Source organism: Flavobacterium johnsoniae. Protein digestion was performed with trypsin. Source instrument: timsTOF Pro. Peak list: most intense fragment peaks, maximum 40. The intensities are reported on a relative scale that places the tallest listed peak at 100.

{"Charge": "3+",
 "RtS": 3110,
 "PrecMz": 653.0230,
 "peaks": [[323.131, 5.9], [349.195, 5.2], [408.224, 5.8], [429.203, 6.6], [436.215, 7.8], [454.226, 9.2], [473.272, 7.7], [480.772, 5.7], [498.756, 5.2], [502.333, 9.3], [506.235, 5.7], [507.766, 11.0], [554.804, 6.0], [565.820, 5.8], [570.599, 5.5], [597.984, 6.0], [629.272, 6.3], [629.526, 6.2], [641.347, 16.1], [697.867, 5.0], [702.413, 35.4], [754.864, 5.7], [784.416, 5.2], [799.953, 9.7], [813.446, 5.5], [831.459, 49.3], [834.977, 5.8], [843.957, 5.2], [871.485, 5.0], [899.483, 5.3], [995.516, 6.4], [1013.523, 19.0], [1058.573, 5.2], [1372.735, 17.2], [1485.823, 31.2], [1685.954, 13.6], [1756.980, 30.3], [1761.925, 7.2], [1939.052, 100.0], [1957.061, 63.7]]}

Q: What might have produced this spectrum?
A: {"EAASILKDANLEAENIKK": "near certain"}

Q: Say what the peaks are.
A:
- 502.333: y4
- 702.413: y6
- 831.459: y7
- 1058.573: y9
- 1372.735: y12
- 1485.823: y13
- 799.953: y14^2+
- 1685.954: y15
- 1756.980: y16
- 899.483: b9
- 1013.523: b10
- 813.446: y7-H2O
- 454.226: b5-H2O
- 995.516: b10-H2O
- 498.756: b10-NH3^2+
- 554.804: b11-H2O^2+
- 871.485: a9
- 1957.061: prec

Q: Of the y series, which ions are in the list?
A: y4, y6, y7, y9, y12, y13, y14, y15 and y16.

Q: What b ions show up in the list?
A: b9 and b10.